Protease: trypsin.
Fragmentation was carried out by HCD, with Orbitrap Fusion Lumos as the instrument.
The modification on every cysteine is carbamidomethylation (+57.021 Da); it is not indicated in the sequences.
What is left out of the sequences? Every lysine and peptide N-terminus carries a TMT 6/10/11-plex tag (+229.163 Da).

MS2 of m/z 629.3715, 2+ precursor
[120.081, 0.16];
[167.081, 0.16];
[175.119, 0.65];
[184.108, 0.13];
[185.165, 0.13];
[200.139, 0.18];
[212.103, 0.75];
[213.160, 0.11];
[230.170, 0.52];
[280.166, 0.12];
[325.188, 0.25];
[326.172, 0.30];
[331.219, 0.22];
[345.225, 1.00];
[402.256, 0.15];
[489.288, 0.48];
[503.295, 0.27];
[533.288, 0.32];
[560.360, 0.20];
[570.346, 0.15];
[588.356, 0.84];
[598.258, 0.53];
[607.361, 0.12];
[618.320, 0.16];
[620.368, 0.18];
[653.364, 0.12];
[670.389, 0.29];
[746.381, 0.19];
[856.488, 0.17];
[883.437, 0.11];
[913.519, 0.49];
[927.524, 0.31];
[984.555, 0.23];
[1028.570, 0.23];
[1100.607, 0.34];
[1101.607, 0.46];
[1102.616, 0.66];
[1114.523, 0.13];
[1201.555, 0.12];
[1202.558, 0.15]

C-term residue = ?
The residue is arginine (R).

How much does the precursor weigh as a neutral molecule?
The neutral mass is 1256.728 Da, from (m/z − 1.00728) × 2.

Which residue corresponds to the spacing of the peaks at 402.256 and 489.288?
The gap equals 87.032 and corresponds to serine (S), which has a residue mass of 87.032.

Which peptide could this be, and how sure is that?
TASVPLDAVR
Match probability: 0.99

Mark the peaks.
y1 175.119, tag ion 230.170, int. PLD 326.172, b1 331.219, y3 345.225, b2 402.256, b3 489.288, a4 560.360, b4-H2O 570.346, b4 588.356, precursor-H2O 2+ 620.368, y6-NH3 653.364, y6 670.389, y8 856.488, b7 913.519, y9 927.524, b8 984.555

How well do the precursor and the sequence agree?
With a calculated m/z of 629.3718, the error comes to -0.6 ppm.

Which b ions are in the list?
b1, b2, b3, b4, b7 and b8.